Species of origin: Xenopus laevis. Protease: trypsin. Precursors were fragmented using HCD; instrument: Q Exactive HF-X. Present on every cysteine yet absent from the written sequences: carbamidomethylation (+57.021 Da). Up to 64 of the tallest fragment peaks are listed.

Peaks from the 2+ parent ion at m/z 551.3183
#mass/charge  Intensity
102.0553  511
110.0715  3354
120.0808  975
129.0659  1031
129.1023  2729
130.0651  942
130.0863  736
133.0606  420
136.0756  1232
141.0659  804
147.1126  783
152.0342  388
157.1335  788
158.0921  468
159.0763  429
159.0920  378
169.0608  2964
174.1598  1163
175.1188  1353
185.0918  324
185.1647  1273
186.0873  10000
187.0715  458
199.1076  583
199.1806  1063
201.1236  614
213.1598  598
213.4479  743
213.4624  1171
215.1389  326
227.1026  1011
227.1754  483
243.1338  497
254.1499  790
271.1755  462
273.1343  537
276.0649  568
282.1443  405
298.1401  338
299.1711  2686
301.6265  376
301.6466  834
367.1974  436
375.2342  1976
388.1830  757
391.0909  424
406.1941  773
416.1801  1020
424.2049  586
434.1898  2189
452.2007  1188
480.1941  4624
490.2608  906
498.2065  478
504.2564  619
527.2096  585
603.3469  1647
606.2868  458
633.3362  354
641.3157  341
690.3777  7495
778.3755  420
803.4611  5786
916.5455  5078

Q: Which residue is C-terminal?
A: Arginine [R].

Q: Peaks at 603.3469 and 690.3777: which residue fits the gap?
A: Gap 87.0308: serine (S), residue mass 87.0320.

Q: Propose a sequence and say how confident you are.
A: GQLLSLDSIR (very strong)

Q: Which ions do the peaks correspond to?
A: 158.0921 -> a(2), 169.0608 -> b(2)-NH3, 175.1188 -> y(1), 186.0873 -> b(2), 199.1806 -> int(LL-CO), 201.1236 -> int(LS), 227.1754 -> int(LL), 271.1755 -> a(3), 282.1443 -> b(3)-NH3, 299.1711 -> b(3), 375.2342 -> y(3), 490.2608 -> y(4), 603.3469 -> y(5), 690.3777 -> y(6), 803.4611 -> y(7), 916.5455 -> y(8)

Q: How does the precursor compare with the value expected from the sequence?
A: The deviation from the calculated m/z of 551.3168 is +2.8 ppm.

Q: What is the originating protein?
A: Complement C4A (Rodgers blood group) L homeolog precursor (c4a.L, Q91741), residues 501 to 510 (other genes whose proteins hold it: 2).

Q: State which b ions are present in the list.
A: b2 and b3.

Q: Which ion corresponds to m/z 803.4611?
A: m/z 803.4611 is due to y(7), that is, the last 7 residues (LSLDSIR), charge 1+.